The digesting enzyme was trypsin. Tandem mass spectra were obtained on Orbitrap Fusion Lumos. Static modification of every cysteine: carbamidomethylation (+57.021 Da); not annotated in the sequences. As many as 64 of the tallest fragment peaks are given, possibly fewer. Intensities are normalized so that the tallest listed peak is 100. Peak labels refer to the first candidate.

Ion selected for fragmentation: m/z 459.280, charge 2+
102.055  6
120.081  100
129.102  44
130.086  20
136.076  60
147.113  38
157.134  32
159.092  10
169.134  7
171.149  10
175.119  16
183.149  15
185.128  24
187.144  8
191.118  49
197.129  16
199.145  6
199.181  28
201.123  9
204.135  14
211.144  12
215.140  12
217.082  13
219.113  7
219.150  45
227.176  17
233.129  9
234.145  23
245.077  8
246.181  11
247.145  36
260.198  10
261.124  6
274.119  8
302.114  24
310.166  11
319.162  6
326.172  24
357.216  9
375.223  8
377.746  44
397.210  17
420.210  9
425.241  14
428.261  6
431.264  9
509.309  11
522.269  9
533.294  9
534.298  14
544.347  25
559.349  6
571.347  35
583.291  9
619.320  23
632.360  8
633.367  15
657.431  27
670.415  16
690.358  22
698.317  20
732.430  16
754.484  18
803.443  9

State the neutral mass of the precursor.
It is 916.545 Da, since (m/z − 1.00728) × 2 gives that value.

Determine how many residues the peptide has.
Number of residues: 8.

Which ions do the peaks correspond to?
mz,ion
129.102,y_1-H2O
130.086,y_1-NH3
136.076,immonium Y
147.113,y_1
233.129,a_2
246.181,y_2
261.124,b_2
377.746,y_7^2
431.264,y_4
509.309,int. PLINA
544.347,y_5
657.431,y_6
754.484,y_7

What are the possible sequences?
YPLINAVK
P(correct): 99%